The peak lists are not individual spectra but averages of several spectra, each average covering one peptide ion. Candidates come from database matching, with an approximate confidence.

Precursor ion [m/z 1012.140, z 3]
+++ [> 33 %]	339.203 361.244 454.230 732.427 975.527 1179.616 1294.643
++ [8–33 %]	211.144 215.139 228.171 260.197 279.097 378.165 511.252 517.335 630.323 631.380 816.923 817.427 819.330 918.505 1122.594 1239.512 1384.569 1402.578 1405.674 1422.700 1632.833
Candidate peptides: {"YDVSTTGTGGGGGEYPLQDGFGWTNGVTLK": "confident, 99%"}
Calculated monoisotopic mass: 3033.3992 Da
Intensity explained: 96%
Cleavages seen: 15 of 29
From protein: Periplasmic trehalase (treA, P13482)
Position in protein: 498-527
Order taken from the database: Y1-D2, S4-E14, P16-L17, G26-V27, L29-K30
Explained peaks: 260.197 = y2, 361.244 = y3, 517.335 = y5, 631.380 = y6, 732.427 = y7, 918.505 = y8, 975.527 = y9, 1122.594 = y10, 1179.616 = y11, 1294.643 = y12, 1422.700 = y13, 1632.833 = y15, 816.923 = y15++, 279.097 = b2, 378.165 = b3, 1239.512 = b14, 1402.578 = b15, 1405.674 = y13-NH3, 1384.569 = b15-H2O, 211.144 = internal PL, 215.139 = internal TL, 339.203 = internal PLQ, 454.230 = internal PLQD, 511.252 = internal PLQDG, 817.427 = y15++ isotope

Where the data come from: The origin of the sample is Escherichia coli. Fragmentation was done with HCD.